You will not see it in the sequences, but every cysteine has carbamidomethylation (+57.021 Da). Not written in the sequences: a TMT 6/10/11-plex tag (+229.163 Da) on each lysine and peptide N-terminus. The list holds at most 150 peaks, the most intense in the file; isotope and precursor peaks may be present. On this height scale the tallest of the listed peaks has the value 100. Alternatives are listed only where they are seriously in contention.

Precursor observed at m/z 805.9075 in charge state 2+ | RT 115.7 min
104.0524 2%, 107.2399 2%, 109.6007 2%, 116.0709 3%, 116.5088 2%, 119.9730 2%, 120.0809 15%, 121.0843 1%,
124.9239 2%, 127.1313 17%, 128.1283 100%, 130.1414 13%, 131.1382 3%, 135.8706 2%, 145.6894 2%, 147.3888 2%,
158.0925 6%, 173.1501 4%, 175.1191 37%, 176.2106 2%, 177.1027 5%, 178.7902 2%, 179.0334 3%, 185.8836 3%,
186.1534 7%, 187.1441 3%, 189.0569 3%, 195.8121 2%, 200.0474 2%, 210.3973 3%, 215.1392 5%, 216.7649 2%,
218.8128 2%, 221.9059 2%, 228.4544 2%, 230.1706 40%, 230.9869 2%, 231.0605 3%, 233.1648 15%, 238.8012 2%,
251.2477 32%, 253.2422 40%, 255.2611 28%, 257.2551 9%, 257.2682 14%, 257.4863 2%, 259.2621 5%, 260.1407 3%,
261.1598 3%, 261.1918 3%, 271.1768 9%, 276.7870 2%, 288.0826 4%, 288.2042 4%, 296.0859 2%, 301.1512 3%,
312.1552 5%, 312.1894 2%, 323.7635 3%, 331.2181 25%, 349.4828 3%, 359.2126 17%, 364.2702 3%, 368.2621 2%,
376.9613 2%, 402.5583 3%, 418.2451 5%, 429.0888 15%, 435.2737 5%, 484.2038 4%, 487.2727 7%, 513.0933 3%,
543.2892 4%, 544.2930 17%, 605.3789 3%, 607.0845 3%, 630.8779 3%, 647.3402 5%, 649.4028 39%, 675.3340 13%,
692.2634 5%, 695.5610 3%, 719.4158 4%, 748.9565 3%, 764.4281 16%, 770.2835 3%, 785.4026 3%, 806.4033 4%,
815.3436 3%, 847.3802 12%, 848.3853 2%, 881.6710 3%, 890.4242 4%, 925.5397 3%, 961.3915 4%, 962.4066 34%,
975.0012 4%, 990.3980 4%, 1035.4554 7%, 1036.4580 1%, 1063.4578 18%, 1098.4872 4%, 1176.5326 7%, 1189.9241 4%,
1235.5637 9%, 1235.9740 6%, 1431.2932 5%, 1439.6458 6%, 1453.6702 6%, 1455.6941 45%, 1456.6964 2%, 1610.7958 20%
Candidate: EQGMGDDTIFIR
Probability correct: 99%
Also possible: -
Modified residues: only the fixed ones
Elemental formula: C66[13C]4H112N17[15N]O23S
Calculated monoisotopic mass: 1609.7973 Da
Error: +2.0 ppm
Cleavages seen: 10 of 11
From protein: Protein AMBP (A0A3Q2E1V6)
Residues the ladder does not order: G5-D6
Ion assignments: y1 = 175.1191, y2 = 288.2042, y3 = 435.2737, y5 = 649.4028, y6 = 764.4281, b1 = 359.2126, b2 = 487.2727, b3 = 544.2930, b4 = 675.3340, b6 = 847.3802, b7 = 962.4066, b8 = 1063.4578, b9 = 1176.5326, y1-NH3 = 158.0925, y2-NH3 = 271.1768, y3-NH3 = 418.2451, y11-NH3 = 1235.5637, a1 = 331.2181, a4 = 647.3402, a8 = 1035.4554, prec = 1610.7958, internal-GDD = 288.0826, immonium M = 104.0524, immonium F = 120.0809, intact tag = 230.1706, reporter ion = 127.1313, reporter ion = 128.1283, reporter ion = 130.1414, reporter ion = 131.1382, immonium F isotope = 121.0843, b6 isotope = 848.3853, a8 isotope = 1036.4580

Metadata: The biological source of the sample is Cyprinodon variegatus. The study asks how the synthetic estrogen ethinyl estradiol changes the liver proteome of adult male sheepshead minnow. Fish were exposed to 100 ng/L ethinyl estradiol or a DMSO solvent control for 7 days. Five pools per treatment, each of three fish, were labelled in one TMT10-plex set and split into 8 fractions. Conditions of this sample: run type: fraction series; material: liver; sex: male; TMT mix: 5 ethinyl estradiol 100 ng/L pools and 5 solvent control (DMSO) pools; time: 7 days exposure. Proteolysis: trypsin. The experiment used LTQ Orbitrap Elite as its mass spectrometer.